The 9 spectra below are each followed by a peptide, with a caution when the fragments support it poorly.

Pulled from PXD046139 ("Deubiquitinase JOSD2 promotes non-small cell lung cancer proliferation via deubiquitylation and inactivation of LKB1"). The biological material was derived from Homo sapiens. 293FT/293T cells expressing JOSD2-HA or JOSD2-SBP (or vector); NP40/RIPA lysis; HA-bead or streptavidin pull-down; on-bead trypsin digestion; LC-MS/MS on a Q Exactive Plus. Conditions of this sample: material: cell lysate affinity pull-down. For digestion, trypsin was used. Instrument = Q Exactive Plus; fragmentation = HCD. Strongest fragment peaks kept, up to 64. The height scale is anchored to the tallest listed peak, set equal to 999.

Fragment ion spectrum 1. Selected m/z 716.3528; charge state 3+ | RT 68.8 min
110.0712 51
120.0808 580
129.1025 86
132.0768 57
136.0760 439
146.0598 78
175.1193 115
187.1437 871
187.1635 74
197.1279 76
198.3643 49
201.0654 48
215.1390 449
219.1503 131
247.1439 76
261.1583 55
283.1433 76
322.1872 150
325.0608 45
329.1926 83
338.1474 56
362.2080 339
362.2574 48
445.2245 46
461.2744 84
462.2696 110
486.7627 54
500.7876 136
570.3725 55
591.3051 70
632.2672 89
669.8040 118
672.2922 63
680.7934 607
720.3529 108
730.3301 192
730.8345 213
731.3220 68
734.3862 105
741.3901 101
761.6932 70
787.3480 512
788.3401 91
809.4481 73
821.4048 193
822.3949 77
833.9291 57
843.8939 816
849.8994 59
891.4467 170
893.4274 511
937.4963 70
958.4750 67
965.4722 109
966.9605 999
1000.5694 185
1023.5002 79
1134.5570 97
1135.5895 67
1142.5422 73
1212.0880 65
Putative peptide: not identified

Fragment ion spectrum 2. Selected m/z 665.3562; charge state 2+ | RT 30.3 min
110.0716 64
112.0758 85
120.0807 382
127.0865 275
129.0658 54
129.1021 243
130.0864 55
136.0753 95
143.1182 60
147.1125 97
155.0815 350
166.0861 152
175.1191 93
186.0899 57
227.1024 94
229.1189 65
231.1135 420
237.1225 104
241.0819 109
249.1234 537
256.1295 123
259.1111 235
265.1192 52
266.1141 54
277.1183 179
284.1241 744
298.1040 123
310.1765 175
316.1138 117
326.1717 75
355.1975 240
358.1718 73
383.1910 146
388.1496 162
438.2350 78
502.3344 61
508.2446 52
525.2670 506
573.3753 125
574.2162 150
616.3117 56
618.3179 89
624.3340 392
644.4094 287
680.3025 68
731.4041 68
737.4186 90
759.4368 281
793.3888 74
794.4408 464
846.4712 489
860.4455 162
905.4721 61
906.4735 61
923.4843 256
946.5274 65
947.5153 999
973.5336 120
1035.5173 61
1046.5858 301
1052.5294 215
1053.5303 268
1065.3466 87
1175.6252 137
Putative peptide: GPEVTSN[Deamidated]AALTLR
Match probability: 0.99
Chemical formula: C56H96N16O21
Monoisotopic mass: 1328.6936 Da
Error: +3.2 ppm
Cleavages seen: 9 of 12
Protein match: A disintegrin and metalloproteinase with thrombospondin motifs 1 (ADAMTS1, Q9UHI8)
Residues: 318-330
Ion assignments: 947.5153 y9, 284.1241 b3, 846.4712 y8, 155.0815 b2, 1046.5858 y10, 644.4094 y6, 759.4368 y7, 127.0865 a2, 355.1975 a4, 383.1910 b4, 1175.6252 y11, 573.3753 y5, 256.1295 a3, 175.1191 y1, 326.1717 internal PEV, 502.3344 y4, 266.1141 b3-H2O

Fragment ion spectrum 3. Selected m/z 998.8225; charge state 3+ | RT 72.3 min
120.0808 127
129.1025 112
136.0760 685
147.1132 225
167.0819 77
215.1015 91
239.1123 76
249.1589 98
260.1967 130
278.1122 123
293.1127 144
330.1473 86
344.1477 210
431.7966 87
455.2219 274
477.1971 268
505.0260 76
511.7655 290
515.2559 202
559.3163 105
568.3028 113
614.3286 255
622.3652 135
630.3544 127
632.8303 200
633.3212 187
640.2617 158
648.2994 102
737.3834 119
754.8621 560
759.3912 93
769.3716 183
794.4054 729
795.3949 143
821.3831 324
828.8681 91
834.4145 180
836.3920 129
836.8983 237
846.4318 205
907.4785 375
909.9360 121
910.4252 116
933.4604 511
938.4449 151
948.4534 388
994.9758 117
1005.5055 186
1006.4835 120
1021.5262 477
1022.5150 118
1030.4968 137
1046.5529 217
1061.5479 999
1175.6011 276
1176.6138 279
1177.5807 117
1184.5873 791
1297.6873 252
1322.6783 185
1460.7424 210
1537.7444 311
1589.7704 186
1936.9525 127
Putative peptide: RVC[Carbamidomethyl]EHLNLLEEDYFGLAIWDNATSK as its M+1 isotope
Match probability: 0.99
Chemical formula: C133H201N35O42S
Monoisotopic mass: 2992.4389 Da
Cleavages seen: 13 of 24
Protein match: Protein 4.1 (EPB41, P11171)
Residues: 238-262
Ion assignments: 136.0760 Imm-Y, 754.8621 b12^2, 821.3831 y7, 511.7655 b8^2, 1176.6138 y11 iso1, 1175.6011 y11, 455.2219 b7^2, 836.8983 b13^2 iso1, 147.1132 y1, 632.8303 b10^2, 1005.5055 y9, 1322.6783 y12, 938.4449 b15^2, 795.3949 b6, 1030.4968 b17^2, 836.3920 b13^2, 120.0808 b2-NH3^2, 909.9360 b14^2, 1022.5150 b8, 994.9758 b16^2, 568.3028 b9^2, 129.1025 y1-H2O

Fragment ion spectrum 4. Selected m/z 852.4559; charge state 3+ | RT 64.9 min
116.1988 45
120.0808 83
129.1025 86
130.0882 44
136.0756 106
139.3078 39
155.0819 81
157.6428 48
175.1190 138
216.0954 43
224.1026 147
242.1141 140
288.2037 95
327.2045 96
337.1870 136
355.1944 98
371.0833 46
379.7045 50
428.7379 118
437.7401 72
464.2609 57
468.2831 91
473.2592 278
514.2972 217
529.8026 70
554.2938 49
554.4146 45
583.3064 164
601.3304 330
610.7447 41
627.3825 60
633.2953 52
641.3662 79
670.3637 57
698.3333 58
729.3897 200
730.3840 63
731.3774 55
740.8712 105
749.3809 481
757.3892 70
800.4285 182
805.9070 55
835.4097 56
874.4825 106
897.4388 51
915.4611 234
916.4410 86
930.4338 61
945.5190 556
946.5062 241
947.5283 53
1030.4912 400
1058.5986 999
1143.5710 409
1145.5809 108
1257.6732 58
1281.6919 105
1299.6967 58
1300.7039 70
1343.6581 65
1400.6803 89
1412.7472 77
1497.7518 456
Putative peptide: GRPYTLSVALPGSILDN[Deamidated]AQSPELR
Match probability: 0.99
Chemical formula: C112H183N31O37
Monoisotopic mass: 2554.3391 Da
Error: +2.6 ppm
Cleavages seen: 15 of 23
Protein match: 28S rRNA (uridine-N(3))-methyltransferase (SPOUT1, Q5T280)
Residues: 70-93
Ion assignments: 1058.5986 b10, 945.5190 b9, 749.3809 y14^2, 1497.7518 y14, 1143.5710 y10, 1030.4912 y9, 601.3304 y5, 473.2592 b9^2, 915.4611 y8, 514.2972 y4, 729.3897 y6, 800.4285 y7, 583.3064 internal PGSILD, 224.1026 internal PGS-H2O, 242.1141 internal PGS, 175.1190 y1, 428.7379 b8-H2O^2, 874.4825 b8, 136.0756 Imm-Y, 1281.6919 b13-H2O, 740.8712 y14-NH3^2, 288.2037 y2, 468.2831 internal PGSIL, 1400.6803 y13, 155.0819 internal PG, 437.7401 b8^2, 529.8026 b10^2, 757.3892 b7-H2O, 1300.7039 b13 iso1, 1343.6581 y12, 1299.6967 b13, 464.2609 b9-H2O^2, 670.3637 b6-H2O, 805.9070 y15^2, 897.4388 y8-H2O

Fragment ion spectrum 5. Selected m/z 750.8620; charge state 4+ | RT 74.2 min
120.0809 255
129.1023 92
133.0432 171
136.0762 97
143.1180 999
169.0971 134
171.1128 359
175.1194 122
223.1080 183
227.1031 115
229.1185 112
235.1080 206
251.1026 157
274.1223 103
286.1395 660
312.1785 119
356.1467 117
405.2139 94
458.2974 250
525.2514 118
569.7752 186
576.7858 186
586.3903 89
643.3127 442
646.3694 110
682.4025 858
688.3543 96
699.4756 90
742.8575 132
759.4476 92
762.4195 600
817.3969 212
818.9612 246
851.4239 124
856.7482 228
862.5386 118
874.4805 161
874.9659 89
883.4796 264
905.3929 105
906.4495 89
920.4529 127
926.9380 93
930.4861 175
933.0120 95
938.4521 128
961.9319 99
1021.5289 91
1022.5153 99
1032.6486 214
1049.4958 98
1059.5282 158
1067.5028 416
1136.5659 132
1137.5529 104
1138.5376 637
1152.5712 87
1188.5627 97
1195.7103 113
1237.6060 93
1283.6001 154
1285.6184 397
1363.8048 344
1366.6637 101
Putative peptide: GLDFPAIQHVIN[Deamidated]YDMPEEIENYVHR
Match probability: 0.90
Chemical formula: C135H198N34O42S
Monoisotopic mass: 2999.4124 Da
Error: +2.2 ppm
Cleavages seen: 13 of 24
Protein match: Probable ATP-dependent RNA helicase DDX41 (DDX41, Q9UJV9)
Residues: 495-519
Ion assignments: 143.1180 a2, 286.1395 b3, 643.3127 y10^2, 1285.6184 y10, 171.1128 b2, 120.0809 Imm-F, 856.7482 y21^3, 817.3969 y6, 930.4861 y7, 1059.5282 y8, 175.1194 y1, 312.1785 y2, 356.1467 internal PEE, 646.3694 internal PAIQHV, 905.3929 y14^2, 961.9319 y15^2, 1188.5627 y9, 136.0762 Imm-Y, 688.3543 y5

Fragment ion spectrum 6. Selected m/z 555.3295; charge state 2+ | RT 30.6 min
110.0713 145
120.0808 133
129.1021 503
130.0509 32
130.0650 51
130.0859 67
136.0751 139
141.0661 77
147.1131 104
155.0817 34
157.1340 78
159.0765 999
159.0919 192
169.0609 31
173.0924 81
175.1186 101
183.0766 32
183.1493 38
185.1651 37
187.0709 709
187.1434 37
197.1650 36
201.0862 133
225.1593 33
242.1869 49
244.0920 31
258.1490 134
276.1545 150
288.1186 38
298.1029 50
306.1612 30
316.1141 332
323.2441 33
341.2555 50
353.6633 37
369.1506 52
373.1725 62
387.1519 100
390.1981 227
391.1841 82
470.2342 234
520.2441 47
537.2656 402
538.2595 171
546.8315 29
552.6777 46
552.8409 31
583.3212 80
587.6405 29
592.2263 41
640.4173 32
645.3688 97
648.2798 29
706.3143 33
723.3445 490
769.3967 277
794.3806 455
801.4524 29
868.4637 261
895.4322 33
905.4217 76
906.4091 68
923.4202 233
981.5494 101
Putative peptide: KLVWIPS[Dehydrated]ER
Match probability: 0.50
Runners-up: KLVWIPSE[Dehydrated]R - 0.40
Too few site-determining ions to place the modification firmly.
Protein match: Myosin-10 (MYH10, P35580)
Residues: 34-42
Ion assignments for the first candidate: 769.3967 y6, 868.4637 y7, 470.2342 y4, 159.0919 Imm-W, 981.5494 y8, 175.1186 y1, 583.3212 y5, 341.2555 b3, 242.1869 b2, 323.2441 b3-H2O, 225.1593 b2-NH3, 640.4173 b5

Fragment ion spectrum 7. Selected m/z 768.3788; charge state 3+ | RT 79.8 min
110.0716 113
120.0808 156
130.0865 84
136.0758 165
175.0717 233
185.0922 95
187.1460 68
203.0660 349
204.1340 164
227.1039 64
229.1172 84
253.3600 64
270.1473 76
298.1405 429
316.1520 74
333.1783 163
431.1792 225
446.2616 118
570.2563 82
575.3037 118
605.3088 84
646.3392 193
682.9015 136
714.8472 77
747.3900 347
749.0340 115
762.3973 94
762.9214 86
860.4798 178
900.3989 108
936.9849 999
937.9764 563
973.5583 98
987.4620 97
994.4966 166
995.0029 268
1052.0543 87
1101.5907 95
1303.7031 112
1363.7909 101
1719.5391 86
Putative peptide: DSLDPSFTHAMQLLTAEIE[Carbamidomethyl]K
Match probability: 0.50
Runners-up: DSLDPSFTHAMQLLTAEIEK[Carbamidomethyl] - 0.20; something else - 0.30
Too few site-determining ions to place the modification firmly.
Ion assignments for the first candidate: 936.9849 y16^2, 298.1405 b3-H2O, 203.0660 b2, 747.3900 y6, 995.0029 y17^2 iso1, 175.0717 a2, 431.1792 b4, 646.3392 y5, 860.4798 y7, 994.4966 y17^2, 333.1783 y2, 120.0808 Imm-F, 575.3037 y4, 446.2616 y3, 110.0716 Imm-H, 1303.7031 y11, 973.5583 y8, 185.0922 internal PS, 762.3973 y13-H2O^2, 130.0865 y1-NH3, 229.1172 internal LD, 316.1520 b3

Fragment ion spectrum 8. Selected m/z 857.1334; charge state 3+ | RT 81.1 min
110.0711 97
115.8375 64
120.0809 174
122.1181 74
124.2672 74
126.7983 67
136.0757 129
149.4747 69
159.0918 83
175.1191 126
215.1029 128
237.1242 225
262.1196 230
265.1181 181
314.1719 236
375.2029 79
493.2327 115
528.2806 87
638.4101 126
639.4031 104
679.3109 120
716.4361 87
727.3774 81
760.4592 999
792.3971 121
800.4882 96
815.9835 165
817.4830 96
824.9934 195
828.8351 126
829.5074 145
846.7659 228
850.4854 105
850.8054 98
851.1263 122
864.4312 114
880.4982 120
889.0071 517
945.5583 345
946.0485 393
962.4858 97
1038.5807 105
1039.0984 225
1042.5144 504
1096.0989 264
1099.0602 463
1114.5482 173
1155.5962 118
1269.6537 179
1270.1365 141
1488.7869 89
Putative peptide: TYLDWLEQPFPGAVPSLRPLLR as its M+1 isotope
Match probability: 0.75
Runners-up: TYLDWLEQ[Deamidated]PFPGAVPSLRPLLR - 0.15
A deamidated peptide is hard to tell from a heavier isotope of the unmodified one.
Protein match: Membrane-bound acylglycerophosphatidylinositol O-acyltransferase MBOAT7 (MBOAT7, Q96N66)
Residues: 172-193
Ion assignments for the first candidate: 760.4592 y14^2, 889.0071 y16^2, 945.5583 y17^2, 1096.0989 y19^2, 237.1242 a2, 265.1181 b2, 120.0809 Imm-F, 815.9835 y15-NH3^2, 136.0757 Imm-Y, 175.1191 y1, 638.4101 y12^2, 851.1263 precursor-NH3^3, 792.3971 b6, 880.4982 y16-NH3^2, 679.3109 b5, 493.2327 b4, 1038.5807 y18^2, 850.8054 precursor-H2O^3, 528.2806 internal LDWL, 159.0918 Imm-W

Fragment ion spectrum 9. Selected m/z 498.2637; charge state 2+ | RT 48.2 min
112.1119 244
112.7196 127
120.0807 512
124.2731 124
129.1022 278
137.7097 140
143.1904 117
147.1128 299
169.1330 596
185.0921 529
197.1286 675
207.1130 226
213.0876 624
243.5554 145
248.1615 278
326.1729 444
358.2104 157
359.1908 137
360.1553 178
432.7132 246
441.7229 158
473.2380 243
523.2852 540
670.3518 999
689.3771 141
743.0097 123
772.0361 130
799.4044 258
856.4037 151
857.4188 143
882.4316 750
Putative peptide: [Delta:H(2)C(2)]-LGEFFQTK
Match probability: 0.65
Runners-up: something else - 0.35
Ion assignments: 670.3518 y5, 197.1286 b2, 169.1330 a2, 523.2852 y4, 120.0807 Imm-F, 326.1729 b3, 147.1128 y1, 129.1022 y1-H2O, 248.1615 y2, 799.4044 y6, 112.1119 a1, 473.2380 b4, 358.2104 y3-H2O, 856.4037 y7, 359.1908 y3-NH3